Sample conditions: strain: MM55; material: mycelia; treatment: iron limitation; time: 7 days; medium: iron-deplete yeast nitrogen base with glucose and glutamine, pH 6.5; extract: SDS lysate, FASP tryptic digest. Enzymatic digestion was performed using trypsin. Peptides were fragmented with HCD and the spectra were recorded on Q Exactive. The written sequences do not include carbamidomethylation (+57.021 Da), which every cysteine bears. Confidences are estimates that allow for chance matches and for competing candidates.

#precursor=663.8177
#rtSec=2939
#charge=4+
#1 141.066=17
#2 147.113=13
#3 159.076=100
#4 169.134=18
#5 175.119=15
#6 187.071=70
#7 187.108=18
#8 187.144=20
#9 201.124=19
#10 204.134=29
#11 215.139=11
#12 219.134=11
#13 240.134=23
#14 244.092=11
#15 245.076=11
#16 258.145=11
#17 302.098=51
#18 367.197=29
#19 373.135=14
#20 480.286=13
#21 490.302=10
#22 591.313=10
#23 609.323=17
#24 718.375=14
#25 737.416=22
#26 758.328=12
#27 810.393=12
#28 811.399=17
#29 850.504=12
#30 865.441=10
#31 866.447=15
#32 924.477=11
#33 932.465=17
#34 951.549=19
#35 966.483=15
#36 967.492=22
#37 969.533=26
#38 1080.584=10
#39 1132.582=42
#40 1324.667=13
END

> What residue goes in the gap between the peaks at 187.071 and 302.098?
The interval measures 115.027 and matches aspartate (D), residue mass 115.027.

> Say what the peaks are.
147.113 -> y1 +K; 204.134 -> y2 +G; 367.197 -> y3 +Y; 480.286 -> y4 +I; 609.323 -> y5 +E; 737.416 -> y6 +K; 850.504 -> y7 +L; 951.549 -> y8 +T; 1080.584 -> y9 +E; 1324.667 -> y11 +DE; 187.071 -> b2 +DA; 302.098 -> b3 +D; 373.135 -> b4 +A; 187.108 -> y2-NH3; 591.313 -> y5-H2O; 159.076 -> a2; 187.144 -> internal TL-CO; 215.139 -> internal TL; 240.134 -> internal EK-H2O; 244.092 -> internal DQ; 245.076 -> internal DE; 258.145 -> internal EK

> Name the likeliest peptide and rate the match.
DADAVEKDQAADVDEETLKEIYGK (prob. 0.99)

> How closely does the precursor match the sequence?
Theoretical m/z = 663.8185, thus error = -1.2 ppm.

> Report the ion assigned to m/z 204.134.
At m/z 204.134: y2, corresponding to the last 2 residues (GK), charge 1+.

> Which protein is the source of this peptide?
Elongation factor 1-alpha (MMYC01_207694, A0A175VWA8), residues 248 to 271.

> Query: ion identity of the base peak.
The signal at m/z 159.076 corresponds to a2, namely the first 2 residues (DA), charge 1+, minus CO.